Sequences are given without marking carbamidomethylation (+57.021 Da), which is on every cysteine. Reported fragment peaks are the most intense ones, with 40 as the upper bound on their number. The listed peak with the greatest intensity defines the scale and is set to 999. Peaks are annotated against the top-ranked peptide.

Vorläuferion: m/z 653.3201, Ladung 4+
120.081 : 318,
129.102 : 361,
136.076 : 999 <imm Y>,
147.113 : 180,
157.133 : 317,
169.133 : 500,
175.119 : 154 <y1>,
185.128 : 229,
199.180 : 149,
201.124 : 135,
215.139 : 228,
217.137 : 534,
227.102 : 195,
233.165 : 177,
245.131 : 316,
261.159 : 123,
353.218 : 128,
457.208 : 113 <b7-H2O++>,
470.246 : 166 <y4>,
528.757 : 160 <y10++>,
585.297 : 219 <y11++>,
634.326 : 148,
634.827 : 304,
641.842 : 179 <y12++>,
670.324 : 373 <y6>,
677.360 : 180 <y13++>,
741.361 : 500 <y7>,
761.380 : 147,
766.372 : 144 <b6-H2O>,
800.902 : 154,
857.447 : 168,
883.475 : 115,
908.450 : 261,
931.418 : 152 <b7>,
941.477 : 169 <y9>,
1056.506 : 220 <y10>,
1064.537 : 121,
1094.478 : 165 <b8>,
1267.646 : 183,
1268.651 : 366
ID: KYIDYTM[Oxidation]YYALLDSLAAEHSAR
ID confidence: 99%
Mass error: +1.6 ppm
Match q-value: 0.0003

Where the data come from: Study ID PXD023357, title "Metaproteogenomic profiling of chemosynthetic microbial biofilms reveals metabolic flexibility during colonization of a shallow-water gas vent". Conditions of this sample: organism: microbial mat metagenome (Epsilon- and Gammaproteobacteria); material: filamentous microbial biofilm; setting: shallow-water marine gas vent, about 3 m depth; extract: total protein, Laemmli buffer and urea, in-gel trypsin digest; method: label-free nanoLC-MS/MS, C18, Q Exactive HF, data-dependent acquisition. Digestion: trypsin.